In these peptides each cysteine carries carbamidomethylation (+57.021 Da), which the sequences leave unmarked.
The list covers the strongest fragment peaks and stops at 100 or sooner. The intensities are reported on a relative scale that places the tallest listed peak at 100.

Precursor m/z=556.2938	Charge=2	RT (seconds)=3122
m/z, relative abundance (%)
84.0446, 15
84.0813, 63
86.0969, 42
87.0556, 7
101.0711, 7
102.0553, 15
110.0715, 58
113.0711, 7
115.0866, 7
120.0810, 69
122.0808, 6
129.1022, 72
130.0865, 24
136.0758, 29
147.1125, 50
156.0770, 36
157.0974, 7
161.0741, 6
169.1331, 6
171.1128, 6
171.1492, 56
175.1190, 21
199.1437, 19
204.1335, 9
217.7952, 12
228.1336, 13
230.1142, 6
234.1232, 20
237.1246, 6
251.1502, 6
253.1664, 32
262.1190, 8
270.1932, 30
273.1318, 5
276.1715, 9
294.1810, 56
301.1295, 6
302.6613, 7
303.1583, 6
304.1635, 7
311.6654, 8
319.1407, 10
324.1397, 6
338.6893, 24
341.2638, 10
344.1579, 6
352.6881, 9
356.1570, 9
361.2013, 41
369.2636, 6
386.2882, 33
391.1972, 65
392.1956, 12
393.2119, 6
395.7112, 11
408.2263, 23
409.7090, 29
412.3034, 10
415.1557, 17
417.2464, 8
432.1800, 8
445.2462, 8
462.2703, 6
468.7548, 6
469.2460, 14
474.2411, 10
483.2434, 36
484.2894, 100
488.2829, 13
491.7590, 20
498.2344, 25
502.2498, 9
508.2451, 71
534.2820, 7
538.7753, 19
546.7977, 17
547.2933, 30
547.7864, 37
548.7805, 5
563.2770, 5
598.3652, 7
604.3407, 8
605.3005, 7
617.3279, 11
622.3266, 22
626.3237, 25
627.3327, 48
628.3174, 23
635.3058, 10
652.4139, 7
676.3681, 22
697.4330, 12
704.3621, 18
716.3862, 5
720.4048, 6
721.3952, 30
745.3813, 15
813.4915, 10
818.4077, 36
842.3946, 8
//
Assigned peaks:
84.0813: imm(K-NH3)
86.0969: imm(L/I)
87.0556: imm(N)
120.0810: imm(F)
129.1022: y(1)-H2O
130.0865: y(1)-NH3
147.1125: y(1)
253.1664: b(2)-NH3
270.1932: b(2)
276.1715: y(2)-H2O
294.1810: y(2)
303.1583: b(5)++
341.2638: a(3)
352.6881: b(6)++
369.2636: b(3)
391.1972: y(3)-NH3
408.2263: y(3)
409.7090: b(7)++
474.2411: b(8)-H2O++
483.2434: b(8)++
508.2451: b(4)
547.2933: precursor-H2O++
547.7864: precursor-NH3++
604.3407: y(5)
605.3005: b(5)
676.3681: a(6)
704.3621: b(6)
818.4077: b(7)
842.3946: y(7)
Peptide matches:
* LRVDPVNFK with an aluminium ion in place of three protons (+23.958 Da) (unlocalised) (90%)
Precursor neutral mass: 1110.573 Da

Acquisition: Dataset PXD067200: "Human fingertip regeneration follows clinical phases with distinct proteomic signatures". The sample analysed here came from Homo sapiens. Recorded for this sample: material: wound fluid; clinical group: fingertip amputation wound; treatment: silicone finger cap. The proteins had been digested by trypsin. Data acquired on Q Exactive HF.